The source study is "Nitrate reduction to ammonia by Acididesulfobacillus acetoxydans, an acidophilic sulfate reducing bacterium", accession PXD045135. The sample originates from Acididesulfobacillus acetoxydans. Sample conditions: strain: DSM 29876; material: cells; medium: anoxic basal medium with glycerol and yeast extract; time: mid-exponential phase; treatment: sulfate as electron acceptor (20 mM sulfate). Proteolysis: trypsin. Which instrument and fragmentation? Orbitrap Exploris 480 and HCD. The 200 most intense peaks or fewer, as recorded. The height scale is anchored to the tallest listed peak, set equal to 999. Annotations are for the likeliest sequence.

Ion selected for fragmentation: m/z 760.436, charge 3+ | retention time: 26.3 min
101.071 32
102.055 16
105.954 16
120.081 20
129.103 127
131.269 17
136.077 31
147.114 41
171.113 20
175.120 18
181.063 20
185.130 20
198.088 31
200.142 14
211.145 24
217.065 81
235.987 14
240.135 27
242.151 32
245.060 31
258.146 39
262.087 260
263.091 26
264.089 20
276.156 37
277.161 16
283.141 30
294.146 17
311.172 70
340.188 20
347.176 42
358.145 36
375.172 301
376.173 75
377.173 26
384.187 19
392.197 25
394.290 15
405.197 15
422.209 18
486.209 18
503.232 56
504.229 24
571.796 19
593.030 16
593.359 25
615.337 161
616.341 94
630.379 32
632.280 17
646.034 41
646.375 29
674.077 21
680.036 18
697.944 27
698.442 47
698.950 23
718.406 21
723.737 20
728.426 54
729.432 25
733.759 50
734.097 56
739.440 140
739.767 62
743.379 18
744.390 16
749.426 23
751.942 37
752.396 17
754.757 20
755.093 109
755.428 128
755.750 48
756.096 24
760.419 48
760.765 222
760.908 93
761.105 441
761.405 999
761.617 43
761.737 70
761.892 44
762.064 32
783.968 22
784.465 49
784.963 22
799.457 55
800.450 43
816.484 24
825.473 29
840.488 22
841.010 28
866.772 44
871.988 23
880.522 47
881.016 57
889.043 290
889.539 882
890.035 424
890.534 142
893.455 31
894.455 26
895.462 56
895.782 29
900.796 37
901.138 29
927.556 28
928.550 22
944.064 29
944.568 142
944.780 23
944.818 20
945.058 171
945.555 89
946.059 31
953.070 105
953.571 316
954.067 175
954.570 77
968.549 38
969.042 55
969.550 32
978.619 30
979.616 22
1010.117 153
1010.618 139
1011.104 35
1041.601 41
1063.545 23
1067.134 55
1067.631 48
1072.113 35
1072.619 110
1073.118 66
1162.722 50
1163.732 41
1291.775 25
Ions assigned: 147.114 is y1 +K, 276.156 is y2 +E, 405.197 is y3 +E, 615.337 is y5 +PL, 728.426 is y6 +L, 799.457 is y7 +A, 927.556 is y8 +K, 697.944 is y12(2+), 783.968 is y14(2+) +GD, 889.043 is y16(2+) +PL, 953.070 is y17(2+) +Q, 262.087 is b2 +M(ox)N, 375.172 is b3 +I, 503.232 is b4 +Q, 129.103 is y1-18, 258.146 is y2-18, 880.522 is y16-17(2+), 944.064 is y17-18(2+), 198.088 is b2-64, 245.060 is b2-17, 311.172 is b3-64, 358.145 is b3-17, 486.209 is b4-17, 347.176 is a3, 754.757 is precursor-17(3+), 340.188 is internal PLE, 101.071 is imm. Q, 102.055 is imm. E, 263.091 is b2 13C, 277.161 is y2 13C, 376.173 is b3 13C, 377.173 is b3 13C2, 616.341 is y5 13C, 729.432 is y6 13C, 881.016 is y16-17(2+) 13C
Shortlist:
1. M(ox)NIQPLGDRVVIKALPLEEK (99%)
Molecular formula: C101H175N27O30S; Calculated monoisotopic mass: 2278.2719 Da; Share of listed intensity explained: 24%; Backbone bonds with an ion: 12 of 19; From protein: Co-chaperonin GroES (groES, A0A8S0XB40); Position in protein: 1-20; Order not shown by the fragments: M1-N2, P5-L6, G7-D8, R9-I12, P16-L17